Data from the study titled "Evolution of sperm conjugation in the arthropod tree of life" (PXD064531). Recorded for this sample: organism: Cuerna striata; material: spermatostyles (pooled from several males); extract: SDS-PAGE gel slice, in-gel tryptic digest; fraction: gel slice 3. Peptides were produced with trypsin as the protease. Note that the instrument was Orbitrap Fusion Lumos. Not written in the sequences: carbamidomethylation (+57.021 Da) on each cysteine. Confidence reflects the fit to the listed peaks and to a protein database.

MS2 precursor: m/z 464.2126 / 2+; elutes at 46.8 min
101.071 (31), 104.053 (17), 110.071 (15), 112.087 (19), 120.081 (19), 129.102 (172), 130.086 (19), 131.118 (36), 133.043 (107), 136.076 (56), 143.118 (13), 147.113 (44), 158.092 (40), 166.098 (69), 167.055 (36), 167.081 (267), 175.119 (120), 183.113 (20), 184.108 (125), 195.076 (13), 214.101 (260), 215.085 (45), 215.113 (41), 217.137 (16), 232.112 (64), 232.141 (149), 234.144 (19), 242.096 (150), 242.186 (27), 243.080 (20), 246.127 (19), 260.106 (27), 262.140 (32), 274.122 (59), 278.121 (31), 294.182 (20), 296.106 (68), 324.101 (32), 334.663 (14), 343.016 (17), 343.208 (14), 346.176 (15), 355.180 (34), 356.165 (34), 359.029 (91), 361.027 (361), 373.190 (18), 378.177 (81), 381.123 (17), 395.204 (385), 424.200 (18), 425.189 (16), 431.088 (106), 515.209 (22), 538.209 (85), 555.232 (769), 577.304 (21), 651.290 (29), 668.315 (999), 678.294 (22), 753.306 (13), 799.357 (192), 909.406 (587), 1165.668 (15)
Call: QMLCYGR
Confidence: 0.99
Molecular formula: C38H62N12O11S2
Calculated monoisotopic mass: 926.4102 Da
Precursor error: +0.4 ppm
Observed mass: 926.411 Da
Stretches of unproven order: none
Ion assignments: y1 175.12, y2 232.14, y3 395.20, y4 555.23, y4^2 278.12, y5 668.32, y5^2 334.66, y6 799.36, b2 260.11, b3 373.19, b6 753.31, y1-NH3 158.09, y2-NH3 215.11, y3-NH3 378.18, y4-NH3 538.21, y5-NH3 651.29, b2-H2O 242.10, b2-NH3 243.08, b3-H2O 355.18, b3-NH3 356.17, b4-H2O 515.21, a1 101.07, a2 232.11, int. LC-CO 246.13, int. LC 274.12, int. CY-CO 296.11, int. CY 324.10, int. CYG 381.12, imm. M 104.05, imm. R-NH3 112.09, imm. C(cam) 133.04, imm. Y 136.08